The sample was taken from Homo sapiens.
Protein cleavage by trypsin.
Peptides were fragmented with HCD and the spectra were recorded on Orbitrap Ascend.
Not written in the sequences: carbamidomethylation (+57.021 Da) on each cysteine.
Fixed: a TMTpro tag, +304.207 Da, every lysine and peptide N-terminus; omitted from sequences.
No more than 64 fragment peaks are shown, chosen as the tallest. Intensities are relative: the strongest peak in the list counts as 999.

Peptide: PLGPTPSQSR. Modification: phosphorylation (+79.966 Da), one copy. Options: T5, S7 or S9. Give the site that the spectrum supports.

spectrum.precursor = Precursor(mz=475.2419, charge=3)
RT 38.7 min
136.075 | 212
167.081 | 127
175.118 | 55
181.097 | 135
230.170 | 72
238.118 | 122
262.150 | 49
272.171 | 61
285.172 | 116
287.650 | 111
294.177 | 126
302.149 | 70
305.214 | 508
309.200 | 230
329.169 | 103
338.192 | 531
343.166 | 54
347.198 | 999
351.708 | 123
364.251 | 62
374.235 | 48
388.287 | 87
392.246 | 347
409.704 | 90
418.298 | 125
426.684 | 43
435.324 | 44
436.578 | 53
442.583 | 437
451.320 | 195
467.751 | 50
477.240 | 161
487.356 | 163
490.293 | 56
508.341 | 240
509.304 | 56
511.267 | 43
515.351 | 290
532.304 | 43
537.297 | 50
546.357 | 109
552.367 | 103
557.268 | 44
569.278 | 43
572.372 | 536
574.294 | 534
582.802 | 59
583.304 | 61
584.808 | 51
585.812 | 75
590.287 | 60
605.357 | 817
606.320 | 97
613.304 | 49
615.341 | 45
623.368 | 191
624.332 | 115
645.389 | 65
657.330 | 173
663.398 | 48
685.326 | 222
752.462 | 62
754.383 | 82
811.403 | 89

The site of modification is T5; the peptide is PLGPT(ph)PSQSR. It is T5, and not S7, that fits y5^2 at 287.650, y4 at 477.240 and y5 at 574.294. Evidence: y5^2 at 287.650, y4 at 477.240 and y5 at 574.294. Fits T5. Does not fit S9.

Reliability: 90%
Peak assignments: 175.118 y1 | 262.150 y2 | 287.650 y5^2 | 305.214 whole tag | 329.169 y6-H3PO4^2 | 426.684 y7^2 | 442.583 prec-H3PO4^3 | 477.240 y4 | 487.356 a2 | 515.351 b2 | 557.268 y5-NH3 | 572.372 b3 | 574.294 y5 | 657.330 y6-H3PO4 | 752.462 b5-H3PO4 | 754.383 y7-H3PO4 | 811.403 y8-H3PO4